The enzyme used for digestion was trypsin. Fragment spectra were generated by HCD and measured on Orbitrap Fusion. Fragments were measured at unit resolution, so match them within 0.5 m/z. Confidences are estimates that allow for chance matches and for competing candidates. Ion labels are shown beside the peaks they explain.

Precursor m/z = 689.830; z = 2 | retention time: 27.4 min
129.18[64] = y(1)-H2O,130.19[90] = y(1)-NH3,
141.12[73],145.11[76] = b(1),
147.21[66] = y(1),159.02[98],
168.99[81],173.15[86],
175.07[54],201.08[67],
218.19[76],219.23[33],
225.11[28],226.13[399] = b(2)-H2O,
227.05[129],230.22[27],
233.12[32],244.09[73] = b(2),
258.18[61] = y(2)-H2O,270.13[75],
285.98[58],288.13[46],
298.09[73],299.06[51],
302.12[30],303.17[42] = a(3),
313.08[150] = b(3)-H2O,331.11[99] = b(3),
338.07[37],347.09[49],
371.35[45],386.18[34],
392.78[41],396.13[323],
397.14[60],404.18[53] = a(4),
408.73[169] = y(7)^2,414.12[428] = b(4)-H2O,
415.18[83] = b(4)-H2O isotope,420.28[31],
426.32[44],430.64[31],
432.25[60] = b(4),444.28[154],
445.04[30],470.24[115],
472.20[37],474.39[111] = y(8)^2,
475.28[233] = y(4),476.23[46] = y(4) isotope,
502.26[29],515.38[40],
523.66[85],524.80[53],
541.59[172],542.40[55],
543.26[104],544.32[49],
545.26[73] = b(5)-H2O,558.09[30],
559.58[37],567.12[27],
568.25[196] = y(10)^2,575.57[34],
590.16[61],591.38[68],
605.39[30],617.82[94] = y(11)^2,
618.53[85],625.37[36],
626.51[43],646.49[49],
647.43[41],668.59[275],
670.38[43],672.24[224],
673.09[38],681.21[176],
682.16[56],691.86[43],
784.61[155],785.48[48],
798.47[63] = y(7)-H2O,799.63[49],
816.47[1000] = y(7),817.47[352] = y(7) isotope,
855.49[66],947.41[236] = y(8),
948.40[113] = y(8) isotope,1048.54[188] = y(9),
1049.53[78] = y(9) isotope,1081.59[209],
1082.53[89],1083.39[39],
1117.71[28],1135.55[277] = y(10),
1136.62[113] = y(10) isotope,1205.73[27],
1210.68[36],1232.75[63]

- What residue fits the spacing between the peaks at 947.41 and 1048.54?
  Subtraction gives 101.13, which matches the residue mass of threonine (T) (101.05).

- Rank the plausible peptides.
  [+43.0058]-TVSTMPEDKAEK
ID confidence: 90%

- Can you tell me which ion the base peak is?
  The peak at m/z 816.47 comes from y(7), that is, the last 7 residues (PEDKAEK), charge 1+.

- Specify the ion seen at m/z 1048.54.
  For m/z 1048.54, the assignment is y(9): the last 9 residues (TMPEDKAEK), charge 1+.

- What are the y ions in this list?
  y1, y4, y7, y8, y9, y10 and y11.

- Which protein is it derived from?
  DUF2059 domain-containing protein (BK022_15545, A0A1S1NYZ1), residues 55 to 66 (other genes whose proteins hold it: 1).